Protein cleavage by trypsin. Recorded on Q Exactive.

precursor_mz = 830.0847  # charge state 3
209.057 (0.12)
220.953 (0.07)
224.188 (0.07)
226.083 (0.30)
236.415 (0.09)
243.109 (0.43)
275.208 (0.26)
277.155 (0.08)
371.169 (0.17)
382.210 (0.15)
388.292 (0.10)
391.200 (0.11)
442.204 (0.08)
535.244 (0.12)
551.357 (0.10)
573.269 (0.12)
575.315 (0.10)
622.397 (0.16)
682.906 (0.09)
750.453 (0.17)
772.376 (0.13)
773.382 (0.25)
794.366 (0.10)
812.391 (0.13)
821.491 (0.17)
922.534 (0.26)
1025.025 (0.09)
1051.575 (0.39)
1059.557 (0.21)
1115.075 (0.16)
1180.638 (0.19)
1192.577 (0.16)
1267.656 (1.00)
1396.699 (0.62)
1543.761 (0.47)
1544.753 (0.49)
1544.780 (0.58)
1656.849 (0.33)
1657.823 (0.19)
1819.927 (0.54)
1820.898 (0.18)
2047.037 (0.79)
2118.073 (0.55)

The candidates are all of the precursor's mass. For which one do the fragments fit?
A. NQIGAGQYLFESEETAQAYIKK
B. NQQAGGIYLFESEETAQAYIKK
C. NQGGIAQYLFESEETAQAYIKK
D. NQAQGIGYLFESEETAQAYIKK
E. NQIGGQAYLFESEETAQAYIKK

Option: B; peptide: NQQAGGIYLFESEETAQAYIKK. How many b and y ions match? 16 for A, 21 for B, 16 for C, 18 for D and 16 for E.

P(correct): 99%
Fragment matches: 1267.656 = y11 | 2047.037 = y18 | 1396.699 = y12 | 2118.073 = y19 | 1819.927 = y15 | 1544.753 = y13 M+1 | 1543.761 = y13 | 243.109 = b2 | 1051.575 = y9 | 1656.849 = y14 | 226.083 = b2-NH3 | 922.534 = y8 | 275.208 = y2 | 1059.557 = y19++ | 1180.638 = y10 | 371.169 = b3 | 750.453 = y6 | 821.491 = y7 | 622.397 = y5 | 1115.075 = y20-NH3++ | 772.376 = y13++ | 391.200 = internal GGIY | 551.357 = y4 | 388.292 = y3 | 442.204 = b4 | 277.155 = internal IY